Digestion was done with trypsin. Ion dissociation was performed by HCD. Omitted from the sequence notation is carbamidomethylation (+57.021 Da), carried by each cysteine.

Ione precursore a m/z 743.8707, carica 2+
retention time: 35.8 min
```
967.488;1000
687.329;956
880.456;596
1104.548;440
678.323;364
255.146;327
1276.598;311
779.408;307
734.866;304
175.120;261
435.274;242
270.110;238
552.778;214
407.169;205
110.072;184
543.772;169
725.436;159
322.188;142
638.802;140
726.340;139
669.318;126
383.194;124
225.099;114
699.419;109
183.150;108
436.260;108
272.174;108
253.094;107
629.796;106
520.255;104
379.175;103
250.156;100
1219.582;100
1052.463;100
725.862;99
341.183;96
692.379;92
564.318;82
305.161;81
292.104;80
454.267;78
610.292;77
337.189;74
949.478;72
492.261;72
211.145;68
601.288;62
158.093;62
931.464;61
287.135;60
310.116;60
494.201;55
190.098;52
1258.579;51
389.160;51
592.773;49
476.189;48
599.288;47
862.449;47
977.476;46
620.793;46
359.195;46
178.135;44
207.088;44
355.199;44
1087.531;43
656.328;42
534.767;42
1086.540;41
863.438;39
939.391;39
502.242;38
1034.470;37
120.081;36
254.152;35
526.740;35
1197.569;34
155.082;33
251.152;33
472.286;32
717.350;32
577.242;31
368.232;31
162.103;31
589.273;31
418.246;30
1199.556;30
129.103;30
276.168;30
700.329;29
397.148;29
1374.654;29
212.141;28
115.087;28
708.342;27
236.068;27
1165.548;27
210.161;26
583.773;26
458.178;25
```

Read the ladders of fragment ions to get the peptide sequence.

The precursor ion (m/z 743.8707, charge 2+) has a neutral mass of 1485.727 Da.

y series, C-terminal residue first, counted from water plus a proton (19.018):
y1 175.120: +156.102 = R
y2 322.188: +147.068 = F
y3 435.274: +113.086 = L/I
y4 564.318: +129.044 = E
y5 692.379: +128.061 = Q
y6 779.408: +87.029 = S
y7 880.456: +101.048 = T
y8 967.488: +87.032 = S
y9 1104.548: +137.060 = H
y10 1219.582: +115.034 = a gap consistent with D
y11 1276.598: +57.016 = G
Delta (MH+ - last y): 210.14 = possibly L/I + P

The b ions, taken from the N-terminus, build up from a proton (1.007):
b2 211.145: +210.138 = possibly L/I + P
b4 383.194: +172.049 = possibly D + G
b5 520.255: +137.061 = H
b ion 1052.463: +532.208 = unidentified residues
b ion 1165.548: +113.085 = L/I
From the last b ion up to MH+ less water: 303.18 = possibly F + R

Sequence with mass gaps: {210.138}G{115.034}HSTSQELFR. Any L could be I.

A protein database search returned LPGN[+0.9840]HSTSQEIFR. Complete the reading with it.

210.138 = LP (calculated 210.137)
115.034 = N[+0.9840] (calculated 115.027)
Peptide mass: 1485.721 Da (calculated).

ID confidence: almost certain, 99%
Ion assignments:
* 110.072 = immonium H
* 120.081 = immonium F
* 155.082 = internal PG
* 158.093 = y1-NH3+
* 175.120 = y1+
* 183.150 = a2+
* 207.088 = internal HS-H2O
* 211.145 = b2+
* 225.099 = internal HS
* 250.156 = b3-H2O+
* 253.094 = internal N[+0.9840]H
* 270.110 = internal PGN[+0.9840]
* 305.161 = y2-NH3+
* 310.116 = internal GN[+0.9840]H
* 322.188 = y2+
* 355.199 = a4+
* 383.194 = b4+
* 397.148 = internal GN[+0.9840]HS
* 407.169 = internal PGN[+0.9840]H
* 418.246 = y3-NH3+
* 435.274 = y3+
* 492.261 = a5+
* 494.201 = internal PGN[+0.9840]HS
* 502.242 = b5-H2O+
* 520.255 = b5+
* 526.740 = b10++
* 543.772 = y9-H2O++
* 552.778 = y9++
* 564.318 = y4+
* 589.273 = b6-H2O+
* 601.288 = y10-H2O++
* 610.292 = y10++
* 629.796 = y11-H2O++
* 638.802 = y11++
* 678.323 = y12-H2O++
* 687.329 = y12++
* 692.379 = y5+
* 734.866 = parent-H2O++
* 779.408 = y6+
* 862.449 = y7-H2O+
* 863.438 = y7-NH3+
* 880.456 = y7+
* 949.478 = y8-H2O+
* 967.488 = y8+
* 1052.463 = b10+
* 1086.540 = y9-H2O+
* 1087.531 = y9-NH3+
* 1104.548 = y9+
* 1165.548 = b11+
* 1219.582 = y10+
* 1258.579 = y11-H2O+
* 1276.598 = y11+